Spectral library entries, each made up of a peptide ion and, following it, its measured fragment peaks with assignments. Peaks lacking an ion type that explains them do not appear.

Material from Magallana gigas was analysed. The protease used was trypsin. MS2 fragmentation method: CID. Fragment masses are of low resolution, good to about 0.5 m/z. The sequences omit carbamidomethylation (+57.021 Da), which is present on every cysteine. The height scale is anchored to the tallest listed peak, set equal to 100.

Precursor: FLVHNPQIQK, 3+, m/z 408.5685
mz[233.14]=17 a2; mz[261.15]=11 b2; mz[306.29]=2 b5²⁺; mz[307.36]=12 y5²⁺; mz[388.28]=4 y3; mz[389.31]=1 y3 13C; mz[432.87]=4 y7²⁺; mz[482.41]=100 y8²⁺
mz[538.92]=16 y9²⁺; mz[611.28]=6 b5; mz[612.31]=2 b5 13C; mz[613.34]=3 y5; mz[614.39]=1 y5 13C; mz[727.34]=2 y6
Confidence: confident, 99%